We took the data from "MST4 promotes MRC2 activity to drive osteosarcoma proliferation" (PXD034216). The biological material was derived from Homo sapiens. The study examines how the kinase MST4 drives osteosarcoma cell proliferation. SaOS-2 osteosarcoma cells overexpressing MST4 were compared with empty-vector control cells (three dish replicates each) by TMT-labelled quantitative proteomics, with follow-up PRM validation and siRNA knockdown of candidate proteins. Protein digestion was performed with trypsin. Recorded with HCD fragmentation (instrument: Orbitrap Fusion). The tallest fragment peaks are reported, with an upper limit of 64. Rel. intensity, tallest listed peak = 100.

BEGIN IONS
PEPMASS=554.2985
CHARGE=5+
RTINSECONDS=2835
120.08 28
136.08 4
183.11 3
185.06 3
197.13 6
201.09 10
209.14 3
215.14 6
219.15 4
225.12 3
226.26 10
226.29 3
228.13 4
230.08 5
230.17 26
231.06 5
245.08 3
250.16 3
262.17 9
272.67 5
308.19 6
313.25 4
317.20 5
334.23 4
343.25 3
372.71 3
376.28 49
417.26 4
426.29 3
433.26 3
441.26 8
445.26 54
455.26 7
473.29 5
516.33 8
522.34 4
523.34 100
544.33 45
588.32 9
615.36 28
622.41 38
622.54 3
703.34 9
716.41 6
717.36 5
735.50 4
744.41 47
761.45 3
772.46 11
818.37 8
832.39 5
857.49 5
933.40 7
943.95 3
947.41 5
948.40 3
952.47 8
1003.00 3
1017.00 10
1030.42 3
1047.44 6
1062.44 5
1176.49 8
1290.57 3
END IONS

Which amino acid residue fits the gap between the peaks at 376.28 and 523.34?
Peak-to-peak difference 147.06; matches phenylalanine (F), residue mass 147.07.

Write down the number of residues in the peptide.
Peptide length = 18 residues.

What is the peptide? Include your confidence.
- [TMT6plex]-SQVAELNDDDK[TMT6plex]DDEIVFK[TMT6plex] - 0.99

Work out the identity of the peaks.
y2 at 523.34, b2 at 445.26, y1 at 376.28, b5 at 744.41, b3 at 544.33, y3 at 622.41, imm. F at 120.08, b4 at 615.36, tag ion at 230.17, int(AE) at 201.09, int(DDDK[TMT6plex]) at 703.34, int(DDK[TMT6plex]) at 588.32, y2(2+) at 262.17, b13(2+) at 952.47, a3 at 516.33, a5 at 716.41, b6 at 857.49, int(K[TMT6plex]DDE) at 717.36, int(ND) at 230.08, int(DD) at 231.06, b1 at 317.20, int(DK[TMT6plex]) at 473.29, y4 at 735.50, int(QV) at 228.13, a2 at 417.26, b13-NH3(2+) at 943.95, int(DE) at 245.08